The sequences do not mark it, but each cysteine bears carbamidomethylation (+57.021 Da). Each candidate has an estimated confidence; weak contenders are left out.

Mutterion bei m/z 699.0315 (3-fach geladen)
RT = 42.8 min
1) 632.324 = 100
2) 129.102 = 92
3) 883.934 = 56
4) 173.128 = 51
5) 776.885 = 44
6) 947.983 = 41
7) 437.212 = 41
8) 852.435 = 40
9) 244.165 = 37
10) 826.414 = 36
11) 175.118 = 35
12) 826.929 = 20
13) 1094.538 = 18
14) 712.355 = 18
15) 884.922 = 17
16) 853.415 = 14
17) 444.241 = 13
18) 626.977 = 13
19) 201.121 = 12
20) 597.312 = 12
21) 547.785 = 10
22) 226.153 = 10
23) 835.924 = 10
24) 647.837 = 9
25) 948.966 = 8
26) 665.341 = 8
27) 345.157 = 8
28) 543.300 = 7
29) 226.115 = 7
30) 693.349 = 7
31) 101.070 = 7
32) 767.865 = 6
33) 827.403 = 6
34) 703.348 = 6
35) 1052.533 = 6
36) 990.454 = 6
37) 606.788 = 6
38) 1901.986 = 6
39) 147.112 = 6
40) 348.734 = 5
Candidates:
1. TVKDVEETVGGNGPRPSGAPK - almost certain
PTMs: none
Calculated monoisotopic mass: 2094.0705 Da
Backbone bonds with an ion: 11 of 20
Protein match: Myb-like domain-containing protein (AXG93_3102s1010, A0A176WA73)
Protein positions: 189-209
Organism: Marchantia polymorpha
Observed mass: 2094.073 Da
Peak labels:
* 129.102 = y1-H2O
* 147.112 = y1
* 173.128 = a2
* 201.121 = b2
* 226.115 = int(GAP)
* 226.153 = y2-H2O
* 244.165 = y2
* 444.241 = b4
* 543.300 = b5
* 547.785 = y12^2+
* 597.312 = y13^2+
* 606.788 = b12-NH3^2+
* 632.324 = y19^3+
* 647.837 = y14^2+
* 665.341 = y20^3+
* 693.349 = precursor-NH3^3+
* 703.348 = y15-H2O^2+
* 712.355 = y15^2+
* 767.865 = y16-H2O^2+
* 776.885 = y16^2+
* 826.414 = y17^2+
* 853.415 = b17-H2O^2+
* 883.934 = y18^2+
* 947.983 = y19^2+

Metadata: The sample was obtained from Marchantia polymorpha. Sample details: run type: fraction series; material: thallus with rhizoids; pooled conditions: Tak-1, Tak-2, Mpfer-1, Mpmri-1; extract: strong cation exchange fractionation; fraction: SCX fraction 8. The proteins underwent trypsin digestion. Acquisition: HCD on Q Exactive Plus.